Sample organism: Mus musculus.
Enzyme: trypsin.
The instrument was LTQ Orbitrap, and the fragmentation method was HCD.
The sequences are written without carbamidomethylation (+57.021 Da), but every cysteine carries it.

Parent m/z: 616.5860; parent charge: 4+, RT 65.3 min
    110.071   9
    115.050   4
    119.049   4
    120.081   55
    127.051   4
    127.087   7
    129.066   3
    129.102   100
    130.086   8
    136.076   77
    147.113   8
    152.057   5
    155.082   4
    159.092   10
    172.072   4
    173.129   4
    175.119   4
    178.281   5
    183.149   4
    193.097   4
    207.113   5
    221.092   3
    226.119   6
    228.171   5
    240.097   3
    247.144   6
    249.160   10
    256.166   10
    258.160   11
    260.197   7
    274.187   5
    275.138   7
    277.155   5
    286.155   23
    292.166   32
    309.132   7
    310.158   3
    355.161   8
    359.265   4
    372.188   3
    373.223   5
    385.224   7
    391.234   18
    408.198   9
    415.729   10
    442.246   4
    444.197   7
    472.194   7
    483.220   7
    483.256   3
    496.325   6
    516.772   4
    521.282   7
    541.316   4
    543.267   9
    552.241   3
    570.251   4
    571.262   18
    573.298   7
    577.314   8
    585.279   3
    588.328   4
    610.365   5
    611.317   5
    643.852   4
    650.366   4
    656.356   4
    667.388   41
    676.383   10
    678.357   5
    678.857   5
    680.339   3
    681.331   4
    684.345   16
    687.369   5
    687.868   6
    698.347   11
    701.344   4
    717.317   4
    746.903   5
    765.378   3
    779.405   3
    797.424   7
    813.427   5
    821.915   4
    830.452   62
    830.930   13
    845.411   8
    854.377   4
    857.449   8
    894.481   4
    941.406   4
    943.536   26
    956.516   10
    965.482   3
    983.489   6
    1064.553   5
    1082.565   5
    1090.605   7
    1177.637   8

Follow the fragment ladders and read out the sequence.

Charge 4+ and m/z 616.5860 put the neutral mass of the precursor at 2462.315 Da.

From a start of water plus a proton (19.018), the y ions read from the C-terminal end:
y1 147.113: +128.095 = K
y2 260.197: +113.084 = L/I
y3 359.265: +99.068 = V
y4 496.325: +137.060 = H
y5 610.365: +114.040 = N
y6 667.388: +57.023 = G
y7 830.452: +163.064 = Y
y8 943.536: +113.084 = L/I
y9 1090.605: +147.069 = F
y10 1177.637: +87.032 = S
The whole peptide (MH+) lies 1285.69 above the last y ion, matching a stretch of undetermined residues

b ions read from the N-terminal end; the starting point is a proton (1.007):
b2 292.166: +291.159 = a gap that may be K + Y (this step gives no order)
b3 391.234: +99.068 = V
b4 577.314: +186.080 = W
b5 676.383: +99.069 = V

Between the cleavages of b 676.383 and y 1177.637, by the precursor mass: 610.31 = a stretch of undetermined residues

Partial sequence: {291.159}VWV{610.31}SFLYGNHVLK. L = Leu or Ile.

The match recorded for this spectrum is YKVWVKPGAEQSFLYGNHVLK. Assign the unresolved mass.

Gap 291.159 -> YK (291.158)
Gap 610.31 -> KPGAEQ (610.307)
Whole peptide: calculated 2462.311 Da, measured 2462.315.

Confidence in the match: near certain, 99%
Interpreted peaks: [(147.113, "y1"), (260.197, "y2"), (359.265, "y3"), (496.325, "y4"), (610.365, "y5"), (667.388, "y6"), (830.452, "y7"), (415.729, "y7(2+)"), (943.536, "y8"), (1090.605, "y9"), (1177.637, "y10"), (894.481, "y16(2+)"), (292.166, "b2"), (391.234, "b3"), (577.314, "b4"), (676.383, "b5"), (643.852, "b11(2+)"), (687.369, "b12(2+)"), (129.102, "y1-H2O"), (130.086, "y1-NH3"), (650.366, "y6-NH3"), (813.427, "y7-NH3"), (821.915, "y15-NH3(2+)"), (275.138, "b2-NH3"), (373.223, "b3-H2O"), (678.357, "b12-H2O(2+)"), (678.857, "b12-NH3(2+)"), (127.087, "int(PG-CO)"), (129.066, "int(GA)"), (155.082, "int(PG)"), (172.072, "int(GN)"), (193.097, "int(YG-CO)"), (221.092, "int(YG)"), (226.119, "int(PGA)"), (228.171, "int(KV)"), (249.160, "int(LY-CO)"), (258.160, "int(VW-CO)"), (277.155, "int(LY)"), (286.155, "int(VW)"), (309.132, "int(GNH)"), (355.161, "int(PGAE)"), (385.224, "int(VWV)"), (408.198, "int(GNHV)"), (472.194, "int(YGNH)"), (483.220, "int(PGAEQ)"), (570.251, "int(PGAEQS)"), (110.071, "immonium H"), (120.081, "immonium F"), (136.076, "immonium Y"), (159.092, "immonium W"), (687.868, "b12(2+) iso1")]